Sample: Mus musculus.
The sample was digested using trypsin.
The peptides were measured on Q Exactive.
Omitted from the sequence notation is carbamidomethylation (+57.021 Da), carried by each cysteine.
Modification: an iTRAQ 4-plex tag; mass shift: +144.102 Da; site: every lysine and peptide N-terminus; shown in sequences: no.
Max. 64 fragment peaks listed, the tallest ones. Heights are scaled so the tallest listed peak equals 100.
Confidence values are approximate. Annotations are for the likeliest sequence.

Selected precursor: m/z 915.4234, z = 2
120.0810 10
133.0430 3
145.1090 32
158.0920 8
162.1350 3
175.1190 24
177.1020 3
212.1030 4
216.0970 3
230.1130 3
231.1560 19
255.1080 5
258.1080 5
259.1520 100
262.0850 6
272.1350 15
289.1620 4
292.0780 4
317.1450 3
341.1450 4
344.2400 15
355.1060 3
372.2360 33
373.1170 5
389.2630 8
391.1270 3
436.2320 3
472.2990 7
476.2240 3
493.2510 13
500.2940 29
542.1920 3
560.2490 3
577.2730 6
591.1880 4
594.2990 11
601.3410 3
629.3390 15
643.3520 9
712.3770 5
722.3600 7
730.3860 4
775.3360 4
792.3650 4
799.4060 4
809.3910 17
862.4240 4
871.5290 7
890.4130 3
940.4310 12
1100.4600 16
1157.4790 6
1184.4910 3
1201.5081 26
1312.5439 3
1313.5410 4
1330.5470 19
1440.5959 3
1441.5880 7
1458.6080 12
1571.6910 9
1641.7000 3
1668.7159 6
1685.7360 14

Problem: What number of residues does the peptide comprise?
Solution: Length: 14 residues.

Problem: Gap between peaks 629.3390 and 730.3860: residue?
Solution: A residue mass of 101.0477, that of threonine (T), matches the observed gap of 101.0470.

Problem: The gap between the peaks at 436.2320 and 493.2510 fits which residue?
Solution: gap=57.0190; residue=glycine (G); residue mass=57.0215

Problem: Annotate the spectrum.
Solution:
- y1, 175.1190
- y2, 289.1620
- y3, 436.2320
- y4, 493.2510
- y5, 594.2990
- y6, 722.3600
- y7, 809.3910
- y8, 940.4310
- y9, 1100.4600
- y10, 1201.5081
- y11, 1330.5470
- y12, 1458.6080
- y13, 1571.6910
- b1, 259.1520
- b2, 372.2360
- b3, 500.2940
- b4, 629.3390
- b5, 730.3860
- b6, 890.4130
- y1-NH3, 158.0920
- y2-NH3, 272.1350
- y4-NH3, 476.2240
- y5-NH3, 577.2730
- y7-NH3, 792.3650
- y10-NH3, 1184.4910
- y11-H2O, 1312.5439
- y12-H2O, 1440.5959
- y12-NH3, 1441.5880
- b5-H2O, 712.3770
- a1, 231.1560
- a2, 344.2400
- a3, 472.2990
- a4, 601.3410
- a6, 862.4240
- int. QT-H2O, 212.1030
- int. SQ, 216.0970
- int. QT, 230.1130
- int. QE, 258.1080
- int. TC, 262.0850
- int. CM, 292.0780
- int. SQT, 317.1450
- int. ETC-H2O, 373.1170
- int. ETC, 391.1270
- Imm-F, 120.0810
- Imm-C(cam), 133.0430
- tag ion, 145.1090
- y11-H2O M+1, 1313.5410

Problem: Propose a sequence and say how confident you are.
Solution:
* NIQETCMSQTGFNR [0.99]

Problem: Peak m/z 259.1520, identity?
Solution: Identity of m/z 259.1520: b1 - the first residue (N), charge 1+.

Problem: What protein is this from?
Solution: Glucose-6-phosphate 1-dehydrogenase 2 (G6pd2, P97324), residues 153 to 166.

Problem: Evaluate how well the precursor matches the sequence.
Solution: From the calculated m/z, 915.4232, an error of +0.2 ppm follows.

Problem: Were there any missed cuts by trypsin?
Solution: Zero.